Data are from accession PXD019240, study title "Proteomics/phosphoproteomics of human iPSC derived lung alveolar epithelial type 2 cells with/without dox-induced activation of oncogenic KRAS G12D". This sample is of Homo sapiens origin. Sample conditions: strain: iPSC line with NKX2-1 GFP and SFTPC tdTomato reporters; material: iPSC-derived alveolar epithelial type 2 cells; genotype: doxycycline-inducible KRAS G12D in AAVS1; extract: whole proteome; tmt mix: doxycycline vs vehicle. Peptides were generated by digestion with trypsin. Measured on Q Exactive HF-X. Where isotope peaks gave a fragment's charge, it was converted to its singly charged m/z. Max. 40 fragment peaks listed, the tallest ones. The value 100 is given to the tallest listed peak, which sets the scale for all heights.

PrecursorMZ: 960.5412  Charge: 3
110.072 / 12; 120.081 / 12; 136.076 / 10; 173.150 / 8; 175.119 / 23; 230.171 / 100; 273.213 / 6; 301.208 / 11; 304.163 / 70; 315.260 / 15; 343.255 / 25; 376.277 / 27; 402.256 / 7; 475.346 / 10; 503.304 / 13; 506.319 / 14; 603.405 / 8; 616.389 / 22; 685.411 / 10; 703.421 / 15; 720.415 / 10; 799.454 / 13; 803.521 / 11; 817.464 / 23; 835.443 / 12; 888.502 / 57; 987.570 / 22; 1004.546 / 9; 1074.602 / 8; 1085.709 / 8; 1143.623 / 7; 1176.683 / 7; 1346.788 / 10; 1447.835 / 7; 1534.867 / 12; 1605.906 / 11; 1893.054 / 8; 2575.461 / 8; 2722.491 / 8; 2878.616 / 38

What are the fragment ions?
175.119: y1; 304.163: y2; 1176.683: y8; 1346.788: y10; 1447.835: y11; 1534.867: y12; 1605.906: y13; 1893.054: y16; 301.208: b1; 402.256: b2; 503.304: b3; 616.389: b4; 703.421: b5; 817.464: b6; 888.502: b7; 987.570: b8; 1074.602: b9; 685.411: b5-H2O; 799.454: b6-H2O; 1143.623: b10-H2O; 273.213: a1; 230.171: cleaved tag

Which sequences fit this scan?
(+229.16)-ATTLSNAVSSLASTGLSLTK(+229.16)VDER
Confidence in the match: almost certain, 99%
Next best: -

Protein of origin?
Phosphatidylinositol-binding clathrin assembly protein (PICALM, Q13492), residues 299 to 322.

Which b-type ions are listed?
b1, b2, b3, b4, b5, b6, b7, b8 and b9.

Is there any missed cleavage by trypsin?
The sequence shows 1: after K20.

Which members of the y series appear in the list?
y1, y2, y8, y10, y11, y12, y13 and y16.